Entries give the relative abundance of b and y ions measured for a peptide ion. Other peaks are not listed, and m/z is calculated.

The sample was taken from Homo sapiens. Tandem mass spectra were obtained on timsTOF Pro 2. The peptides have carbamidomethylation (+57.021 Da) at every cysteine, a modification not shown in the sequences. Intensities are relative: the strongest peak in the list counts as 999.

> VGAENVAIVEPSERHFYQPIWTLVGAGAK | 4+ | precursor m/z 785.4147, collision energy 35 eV
mz: 228.134, int: 269 "b3"
mz: 346.208, int: 254 "y4"
mz: 357.177, int: 284 "b4"
mz: 403.230, int: 370 "y5"
mz: 451.758, int: 999 "y9^2"
mz: 502.298, int: 573 "y6"
mz: 556.827, int: 279 "y11^2"
mz: 570.288, int: 350 "b6"
mz: 615.382, int: 431 "y7"
mz: 620.856, int: 390 "y12^2"
mz: 641.325, int: 294 "b7"
mz: 716.430, int: 238 "y8"
mz: 754.409, int: 355 "b8"
mz: 775.922, int: 416 "y14^2"
mz: 853.478, int: 299 "b9"
mz: 868.442, int: 350 "b16^2"
mz: 902.509, int: 522 "y9"
mz: 1014.003, int: 46 "b18^2"
mz: 1015.594, int: 259 "y10"
mz: 1079.066, int: 411 "y19^2"
mz: 1079.573, int: 426 "b11"
mz: 1112.646, int: 593 "y11"
mz: 1119.071, int: 360 "b20^2"
mz: 1166.605, int: 304 "b12"
mz: 1240.705, int: 284 "y12"
mz: 1249.663, int: 233 "y22^2"
mz: 1262.635, int: 208 "b22^2"
mz: 1285.182, int: 243 "y23^2"

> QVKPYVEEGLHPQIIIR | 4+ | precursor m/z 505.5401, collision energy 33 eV
mz: 288.203, int: 337 "y2"
mz: 356.229, int: 182 "b3"
mz: 370.245, int: 287 "y6^2"
mz: 401.287, int: 237 "y3"
mz: 438.774, int: 269 "y7^2"
mz: 453.282, int: 177 "b4"
mz: 514.371, int: 264 "y4"
mz: 523.827, int: 582 "y9^2"
mz: 588.348, int: 185 "y10^2"
mz: 616.345, int: 235 "b5"
mz: 642.430, int: 121 "y5"
mz: 652.870, int: 153 "y11^2"
mz: 702.404, int: 229 "y12^2"
mz: 715.414, int: 155 "b6"
mz: 739.482, int: 999 "y6"
mz: 783.936, int: 153 "y13^2"
mz: 844.456, int: 47 "b7"
mz: 876.541, int: 150 "y7"
mz: 973.499, int: 142 "b8"
mz: 989.625, int: 69 "y8"
mz: 1046.647, int: 150 "y9"
mz: 1175.690, int: 163 "y10"
mz: 1304.732, int: 76 "y11"
mz: 1403.801, int: 61 "y12"

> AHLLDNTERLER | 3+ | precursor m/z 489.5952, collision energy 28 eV
mz: 322.187, int: 190 "b3"
mz: 417.246, int: 142 "y3"
mz: 459.244, int: 377 "y7^2"
mz: 516.757, int: 204 "y8^2"
mz: 550.298, int: 179 "b5"
mz: 573.299, int: 999 "y9^2"
mz: 629.841, int: 857 "y10^2"
mz: 646.833, int: 176 "b11^2"
mz: 698.371, int: 327 "y11^2"
mz: 702.389, int: 81 "y5"

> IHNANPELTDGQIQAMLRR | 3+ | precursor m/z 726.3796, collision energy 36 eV
mz: 444.266, int: 689 "y7^2"
mz: 536.806, int: 999 "y9^2"
mz: 550.273, int: 331 "b5"
mz: 644.843, int: 572 "y11^2"
mz: 814.433, int: 544 "y14^2"
mz: 871.454, int: 317 "y15^2"
mz: 889.453, int: 248 "b8"
mz: 906.973, int: 834 "y16^2"
mz: 963.994, int: 448 "y17^2"
mz: 1032.524, int: 62 "y18^2"
mz: 1105.527, int: 62 "b10"
mz: 1162.549, int: 289 "b11"

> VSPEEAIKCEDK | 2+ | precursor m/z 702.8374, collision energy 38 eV
mz: 551.213, int: 999 "y4"
mz: 613.283, int: 450 "b6"
mz: 679.308, int: 461 "y5"
mz: 792.392, int: 702 "y6"
mz: 863.429, int: 274 "y7"
mz: 992.472, int: 505 "y8"
mz: 1121.514, int: 132 "y9"
mz: 1218.567, int: 220 "y10"
mz: 1258.562, int: 527 "b11"
mz: 1305.599, int: 505 "y11"